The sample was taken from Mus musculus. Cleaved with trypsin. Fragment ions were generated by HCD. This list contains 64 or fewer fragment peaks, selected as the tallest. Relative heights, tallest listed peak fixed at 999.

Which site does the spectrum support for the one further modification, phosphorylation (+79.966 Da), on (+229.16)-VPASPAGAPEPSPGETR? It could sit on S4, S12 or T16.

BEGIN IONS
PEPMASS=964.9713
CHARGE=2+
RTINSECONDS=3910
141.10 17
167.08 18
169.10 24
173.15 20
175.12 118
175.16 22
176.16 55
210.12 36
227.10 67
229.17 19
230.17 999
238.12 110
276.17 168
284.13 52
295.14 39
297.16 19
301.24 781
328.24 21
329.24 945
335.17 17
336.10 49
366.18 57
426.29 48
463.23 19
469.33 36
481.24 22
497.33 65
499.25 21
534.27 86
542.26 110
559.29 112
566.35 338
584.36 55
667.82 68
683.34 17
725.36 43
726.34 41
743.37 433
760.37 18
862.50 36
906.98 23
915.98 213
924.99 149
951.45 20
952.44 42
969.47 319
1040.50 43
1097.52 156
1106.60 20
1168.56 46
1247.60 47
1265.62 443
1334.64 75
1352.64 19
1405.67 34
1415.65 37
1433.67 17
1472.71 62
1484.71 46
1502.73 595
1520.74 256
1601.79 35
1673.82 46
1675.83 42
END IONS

So it is S4: (+229.16)-VPAS(+79.97)PAGAPEPSPGETR. When tested against y7+ at 743.37, y9+ at 969.47 and y13+ at 1265.62, the placement at S4 holds and the placement at S12 does not. The modification must be on S4, not on T16, to fit y7+ at 743.37, y9+ at 969.47 and y13+ at 1265.62.

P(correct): 99%
Peaks accounted for:
230.17 whole tag
329.24 b1+
301.24 a1+
1502.73 y16-H3PO4+
1265.62 y13+
743.37 y7+
566.35 b4-H3PO4+
969.47 y9+
915.98 parent-H3PO4++
276.17 y2+
1097.52 y11+
175.12 y1+
559.29 y5+
542.26 y5-NH3+
1334.64 y14-H3PO4+
667.82 y14-H3PO4++
227.10 PE internal
497.33 b3+
284.13 PGE internal
336.10 PAS(+79.97) internal
426.29 b2+
1247.60 y13-H2O+
1168.56 y12+
725.36 y7-H2O+
1040.50 y10+
952.44 y9-NH3+
726.34 y7-NH3+
862.50 b8-H3PO4+
469.33 a3+
1405.67 y15-H3PO4+
169.10 PA internal
951.45 y9-H2O+
1352.64 b12-H2O+
297.16 PAGA internal
141.10 PA-CO internal